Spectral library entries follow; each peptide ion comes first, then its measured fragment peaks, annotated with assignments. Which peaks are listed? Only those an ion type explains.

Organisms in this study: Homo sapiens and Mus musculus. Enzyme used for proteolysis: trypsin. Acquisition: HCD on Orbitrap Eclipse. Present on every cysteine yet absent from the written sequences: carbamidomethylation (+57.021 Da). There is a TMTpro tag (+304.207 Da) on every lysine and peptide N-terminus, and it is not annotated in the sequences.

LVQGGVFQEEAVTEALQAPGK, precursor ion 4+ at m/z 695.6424
1262.704	26 [b9+]
1133.664	83 [b8+]
1005.605	234 [b7+]
858.536	688 [b6+]
841.510	27 [b6-NH3+]
830.542	179 [a6+]
804.490	41 [y5+]
787.464	38 [y5-NH3+]
759.469	713 [b5+]
731.474	26 [a5+]
702.447	107 [b4+]
676.431	214 [y4+]
645.426	215 [b3+]
605.395	1000 [y3+]
534.220	36 [internal FQEE]
517.367	354 [b2+]
508.342	405 [y2+]
489.372	26 [a2+]
451.320	234 [y1+]
418.299	321 [b1+]
405.177	65 [internal FQE]
401.203	28 [internal EAVT]
390.304	69 [a1+]
387.151	56 [internal QEE]
369.141	31 [internal QEE-H2O]
330.130	51 [internal EEA]
313.187	35 [internal ALQ]
312.119	35 [internal EEA-H2O]
305.214	80 [whole tag]
303.201	373 [y3++]
302.135	102 [internal TEA]
284.124	40 [internal TEA-H2O]
276.134	149 [internal FQ]
259.092	47 [internal EE]
258.109	71 [internal QE]
242.150	52 [internal LQ]
241.082	68 [internal EE-H2O]
231.098	93 [internal TE]
213.087	40 [internal TE-H2O]
201.087	55 [internal EA]
155.081	45 [internal PG]
120.081	309 [imm(F)]
Conf.: very strong

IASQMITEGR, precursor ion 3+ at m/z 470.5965
835.466	67 [b5+]
817.386	81 [y7-NH3+]
706.355	316 [y6+]
704.426	423 [b4+]
686.415	149 [b4-H2O+]
676.431	125 [a4+]
576.368	291 [b3+]
575.315	530 [y5+]
558.357	365 [b3-H2O+]
557.305	41 [y5-H2O+]
548.372	70 [a3+]
489.336	712 [b2+]
462.231	800 [y4+]
461.341	35 [a2+]
445.204	77 [y4-NH3+]
444.220	36 [y4-H2O+]
418.299	1000 [b1+]
390.304	297 [a1+]
361.183	160 [y3+]
344.157	34 [y3-NH3+]
305.214	283 [whole tag]
288.119	34 [internal TEG]
232.140	518 [y2+]
231.098	99 [internal TE]
216.098	52 [internal SQ]
215.139	40 [internal IT]
215.114	174 [y2-NH3+]
203.103	108 [internal TE-CO]
198.087	45 [internal SQ-H2O]
197.128	41 [internal IT-H2O]
175.119	193 [y1+]
158.092	197 [y1-NH3+]
Conf.: very strong

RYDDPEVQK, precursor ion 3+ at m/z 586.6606
1279.659	34 [y8-H2O+]
1179.597	39 [b7+]
1151.603	34 [a7+]
1080.528	138 [b6+]
1063.501	43 [b6-NH3+]
1052.533	59 [a6+]
904.542	329 [y5+]
854.433	529 [b4+]
837.406	204 [b4-NH3+]
807.490	28 [y4+]
739.406	124 [b3+]
722.380	72 [b3-NH3+]
678.447	109 [y3+]
607.353	39 [b2-NH3+]
579.379	146 [y2+]
562.352	67 [y2-NH3+]
561.368	29 [y2-H2O+]
540.768	123 [b6++]
451.320	235 [y1+]
427.720	1000 [b4++]
370.207	396 [b3++]
305.214	93 [whole tag]
231.161	53 [b1++]
227.102	89 [internal PE]
199.108	28 [internal PE-CO]
136.076	40 [imm(Y)]
Conf.: very strong